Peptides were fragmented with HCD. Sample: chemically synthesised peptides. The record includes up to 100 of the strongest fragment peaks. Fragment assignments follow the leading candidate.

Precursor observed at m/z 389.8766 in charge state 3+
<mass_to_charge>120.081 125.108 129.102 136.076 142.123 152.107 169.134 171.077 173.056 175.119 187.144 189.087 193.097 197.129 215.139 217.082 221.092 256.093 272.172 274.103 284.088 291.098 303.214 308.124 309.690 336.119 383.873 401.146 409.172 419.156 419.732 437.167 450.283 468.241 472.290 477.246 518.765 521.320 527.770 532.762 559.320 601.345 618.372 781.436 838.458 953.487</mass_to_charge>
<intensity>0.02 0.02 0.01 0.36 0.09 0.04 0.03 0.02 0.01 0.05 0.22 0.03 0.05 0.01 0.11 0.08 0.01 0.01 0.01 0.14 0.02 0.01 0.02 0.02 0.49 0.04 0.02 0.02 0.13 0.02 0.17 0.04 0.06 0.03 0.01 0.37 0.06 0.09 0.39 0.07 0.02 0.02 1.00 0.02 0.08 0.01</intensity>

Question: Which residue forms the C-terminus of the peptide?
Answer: R, arginine.

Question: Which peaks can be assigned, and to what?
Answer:
  175.119 y1
  303.214 y2
  450.283 y3
  521.320 y4
  618.372 y5
  309.690 y5++
  781.436 y6
  838.458 y7
  419.732 y7++
  953.487 y8
  477.246 y8++
  527.770 y9++
  215.139 b2
  601.345 y5-NH3
  468.241 y8-H2O++
  518.765 y9-H2O++
  197.129 b2-H2O
  187.144 a2
  383.873 p-H2O+++
  173.056 int(DG)
  189.087 int(TD-CO)
  193.097 int(GY-CO)
  217.082 int(TD)
  221.092 int(GY)
  256.093 int(TDG-H2O)
  274.103 int(TDG)
  336.119 int(DGY)
  437.167 int(TDGY)
  120.081 F immonium
  136.076 Y immonium

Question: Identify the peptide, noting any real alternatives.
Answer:
1) LTDGYPAFKR | 99%

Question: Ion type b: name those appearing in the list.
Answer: b2.

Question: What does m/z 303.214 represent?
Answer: The ion at m/z 303.214 is y2, corresponding to the last 2 residues (KR), charge 1+.